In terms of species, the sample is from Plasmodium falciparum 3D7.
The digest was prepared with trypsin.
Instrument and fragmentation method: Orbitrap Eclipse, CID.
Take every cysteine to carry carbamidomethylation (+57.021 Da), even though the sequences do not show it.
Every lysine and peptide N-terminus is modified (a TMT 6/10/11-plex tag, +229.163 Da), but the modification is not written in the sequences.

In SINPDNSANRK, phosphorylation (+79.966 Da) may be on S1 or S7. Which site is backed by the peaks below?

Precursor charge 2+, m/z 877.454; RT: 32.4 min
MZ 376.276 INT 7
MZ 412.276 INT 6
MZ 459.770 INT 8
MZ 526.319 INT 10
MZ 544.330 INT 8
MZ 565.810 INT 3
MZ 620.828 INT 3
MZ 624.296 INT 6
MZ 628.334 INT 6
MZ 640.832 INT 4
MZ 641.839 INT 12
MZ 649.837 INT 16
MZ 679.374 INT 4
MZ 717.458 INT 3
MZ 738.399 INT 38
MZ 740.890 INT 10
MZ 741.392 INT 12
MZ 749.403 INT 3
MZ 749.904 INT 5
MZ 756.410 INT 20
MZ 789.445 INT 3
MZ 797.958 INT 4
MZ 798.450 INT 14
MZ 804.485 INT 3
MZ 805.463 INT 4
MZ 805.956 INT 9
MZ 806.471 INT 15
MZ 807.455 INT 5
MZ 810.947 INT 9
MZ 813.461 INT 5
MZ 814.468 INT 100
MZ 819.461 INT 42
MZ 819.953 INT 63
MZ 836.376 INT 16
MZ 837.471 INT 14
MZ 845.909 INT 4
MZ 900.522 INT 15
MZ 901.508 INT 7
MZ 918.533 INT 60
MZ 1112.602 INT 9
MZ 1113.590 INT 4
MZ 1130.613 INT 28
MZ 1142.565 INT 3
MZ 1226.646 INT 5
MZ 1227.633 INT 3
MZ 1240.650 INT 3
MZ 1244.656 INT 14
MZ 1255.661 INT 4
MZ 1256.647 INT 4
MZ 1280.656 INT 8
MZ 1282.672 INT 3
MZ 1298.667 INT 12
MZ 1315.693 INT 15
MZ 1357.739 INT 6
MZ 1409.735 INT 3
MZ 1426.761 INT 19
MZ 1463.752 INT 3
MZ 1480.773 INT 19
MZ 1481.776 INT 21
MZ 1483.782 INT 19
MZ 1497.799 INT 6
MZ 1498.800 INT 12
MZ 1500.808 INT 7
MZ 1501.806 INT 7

Putting the modification on S1 matches b5 at 836.376, y6 at 918.533 and y8 at 1130.613; putting it on S7 does not. The modification is on S1: S[Phospho]INPDNSANRK.

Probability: 99%
Ions assigned:
y6	918.533
b5-98	738.399
y8	1130.613
b5	836.376
y6-18	900.522
y9	1244.656
b3-98	526.319
y8-18	1112.602
y6(2+)	459.770
b10-98	1280.656
y6-17	901.508
y1	376.276
b3	624.296
b2-98	412.276
y10	1357.739
y9-18	1226.646
y10(2+)	679.374
b10-98(2+)	640.832
y8-17	1113.590
y8(2+)	565.810
y5	804.485
y4	717.458
y9-17	1227.633